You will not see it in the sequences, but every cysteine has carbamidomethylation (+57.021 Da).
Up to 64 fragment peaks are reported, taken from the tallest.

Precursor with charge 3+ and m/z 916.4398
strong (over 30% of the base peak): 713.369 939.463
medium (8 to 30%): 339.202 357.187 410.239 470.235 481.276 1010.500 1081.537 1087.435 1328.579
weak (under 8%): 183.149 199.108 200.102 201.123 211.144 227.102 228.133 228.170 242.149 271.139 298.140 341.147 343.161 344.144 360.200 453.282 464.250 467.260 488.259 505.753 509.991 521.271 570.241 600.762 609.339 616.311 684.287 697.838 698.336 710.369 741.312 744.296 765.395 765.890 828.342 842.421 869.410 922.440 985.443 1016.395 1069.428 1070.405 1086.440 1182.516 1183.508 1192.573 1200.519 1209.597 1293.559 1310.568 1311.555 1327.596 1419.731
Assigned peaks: 183.149 int. PL-28 | 199.108 int. PE-28 | 200.102 int. QA | 211.144 int. PL | 227.102 int. PE | 228.133 b2 | 242.149 int. LQ | 271.139 int. QAA | 298.140 int. APE | 339.202 int. LQP | 343.161 b3 | 357.187 y7(2+) | 360.200 y3 | 410.239 int. ALQP | 467.260 int. QPLQ | 470.235 y9(2+) | 481.276 int. PLQAA | 488.259 y4 | 505.753 y10(2+) | 616.311 y6 | 684.287 b6 | 710.369 y14(2+) | 713.369 y7 | 741.312 b7 | 765.395 y15-18(2+) | 765.890 y15-17(2+) | 828.342 b8 | 922.440 y9-17 | 939.463 y9 | 1010.500 y10 | 1016.395 b10 | 1069.428 b11-18 | 1070.405 b11-17 | 1081.537 y11 | 1087.435 b11 | 1182.516 b12-18 | 1192.573 y12-17 | 1200.519 b12 | 1209.597 y12 | 1310.568 b13-18 | 1311.555 b13-17 | 1328.579 b13 | 1419.731 y14
Suggested sequence: NLDPEN[+0.9840]GSGMALQPLQAAPEPGAQGQR, 0.70 / N[+0.9840]LDPENGSGMALQPLQAAPEPGAQGQR, 0.30
Same sequence; the site is what is uncertain.
Taxon: Homo sapiens
Observed mass: 2746.298 Da

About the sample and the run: Sample from Homo sapiens. The proteins were cleaved with trypsin. Note that fragmentation was by HCD.